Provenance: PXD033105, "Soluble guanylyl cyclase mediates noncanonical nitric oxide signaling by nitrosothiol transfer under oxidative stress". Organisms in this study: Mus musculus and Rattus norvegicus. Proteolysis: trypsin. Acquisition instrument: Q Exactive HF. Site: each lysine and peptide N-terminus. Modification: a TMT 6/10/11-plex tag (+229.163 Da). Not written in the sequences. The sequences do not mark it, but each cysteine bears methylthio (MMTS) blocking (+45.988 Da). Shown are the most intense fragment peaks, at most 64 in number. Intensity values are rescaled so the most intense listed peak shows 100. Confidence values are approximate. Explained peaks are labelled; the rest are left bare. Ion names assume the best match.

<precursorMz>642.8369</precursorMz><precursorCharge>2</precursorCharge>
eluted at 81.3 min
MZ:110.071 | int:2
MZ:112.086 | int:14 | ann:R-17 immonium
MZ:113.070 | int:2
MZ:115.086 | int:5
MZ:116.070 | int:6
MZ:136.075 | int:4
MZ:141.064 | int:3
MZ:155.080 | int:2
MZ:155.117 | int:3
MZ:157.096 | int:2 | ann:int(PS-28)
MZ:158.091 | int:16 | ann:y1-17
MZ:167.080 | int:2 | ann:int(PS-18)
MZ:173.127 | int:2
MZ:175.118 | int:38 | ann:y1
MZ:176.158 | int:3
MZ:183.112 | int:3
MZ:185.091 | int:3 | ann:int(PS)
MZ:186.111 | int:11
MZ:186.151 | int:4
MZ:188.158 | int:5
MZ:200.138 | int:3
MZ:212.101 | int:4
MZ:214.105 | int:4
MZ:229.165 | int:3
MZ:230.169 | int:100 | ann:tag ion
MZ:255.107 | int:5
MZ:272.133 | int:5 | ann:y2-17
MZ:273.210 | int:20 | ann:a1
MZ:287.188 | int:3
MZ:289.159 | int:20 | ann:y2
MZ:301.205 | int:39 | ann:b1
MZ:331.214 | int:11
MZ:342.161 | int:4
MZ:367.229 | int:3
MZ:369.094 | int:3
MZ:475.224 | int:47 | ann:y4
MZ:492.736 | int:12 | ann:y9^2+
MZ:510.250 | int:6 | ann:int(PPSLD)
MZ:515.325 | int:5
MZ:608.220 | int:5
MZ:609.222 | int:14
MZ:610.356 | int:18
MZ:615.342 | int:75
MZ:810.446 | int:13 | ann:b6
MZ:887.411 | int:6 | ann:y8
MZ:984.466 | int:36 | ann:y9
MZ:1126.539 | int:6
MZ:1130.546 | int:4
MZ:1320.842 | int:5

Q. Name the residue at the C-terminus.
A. R (arginine).

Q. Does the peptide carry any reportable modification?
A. No, there is none to report.

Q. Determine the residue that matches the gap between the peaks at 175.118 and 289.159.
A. The gap is 114.041, which matches asparagine (N), residue mass 114.043.

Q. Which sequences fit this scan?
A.
1. APPSLDGENR 98%